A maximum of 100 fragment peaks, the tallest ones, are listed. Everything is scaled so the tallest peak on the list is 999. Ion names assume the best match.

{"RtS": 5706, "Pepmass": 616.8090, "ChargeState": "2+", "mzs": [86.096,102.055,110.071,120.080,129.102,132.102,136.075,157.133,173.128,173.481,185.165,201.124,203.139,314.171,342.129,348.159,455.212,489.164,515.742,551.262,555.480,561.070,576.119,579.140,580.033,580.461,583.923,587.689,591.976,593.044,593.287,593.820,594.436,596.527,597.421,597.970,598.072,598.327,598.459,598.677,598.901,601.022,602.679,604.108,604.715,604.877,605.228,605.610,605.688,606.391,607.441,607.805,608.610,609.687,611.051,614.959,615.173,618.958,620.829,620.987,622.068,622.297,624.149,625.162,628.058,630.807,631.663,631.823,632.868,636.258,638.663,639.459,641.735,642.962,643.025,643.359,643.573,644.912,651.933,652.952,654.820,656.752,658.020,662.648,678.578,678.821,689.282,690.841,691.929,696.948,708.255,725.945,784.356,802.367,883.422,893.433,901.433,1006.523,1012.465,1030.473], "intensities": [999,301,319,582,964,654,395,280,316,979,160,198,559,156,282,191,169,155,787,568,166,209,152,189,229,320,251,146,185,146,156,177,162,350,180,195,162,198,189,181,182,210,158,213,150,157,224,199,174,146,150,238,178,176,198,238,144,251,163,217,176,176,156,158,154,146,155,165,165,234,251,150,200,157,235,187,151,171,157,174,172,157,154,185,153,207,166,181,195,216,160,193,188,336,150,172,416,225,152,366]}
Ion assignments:
ion	m/z
imm L/I	86.10
imm E	102.06
y1	132.10
a2	173.13
b2	201.12
y2	203.14
y3-H2O	314.17
int. PED	342.13
b3	348.16
int. PEDL	455.21
int. M[+15.9949]PED	489.16
precursor-H2O^2	607.81
b6	689.28
b7-H2O	784.36
b7	802.37
b8-H2O	883.42
b8	901.43
b9-H2O	1012.47
b9	1030.47
Peptide candidates:
1. TVM[+15.9949]PEDLVEAL - 0.99
Elemental formula: C53H89N11O20S; Mass error: +2.3 ppm; Share of listed intensity explained: 25%; Bonds covered: 7 of 10; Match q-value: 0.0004; Protein match: Peroxisomal multifunctional enzyme type 2 (HSD17B4, P51659); Neutral mass: 1231.603 Da; Residues whose order the peaks leave open: T1-V2, P4-D6

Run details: The sample is from Homo sapiens. Sample conditions: run type: fraction series; strain: SK-N-MC expressing HLA-A*02:01; material: cells; health: Ewing sarcoma; treatment: interferon gamma; dose: 100 IU/mL; time: 24 h; extract: HLA class I peptides (bb7.2 immunoprecipitation); fraction: 4. Enzyme field: none; sample not digested. Mass spectrometer Orbitrap Fusion, fragmentation HCD.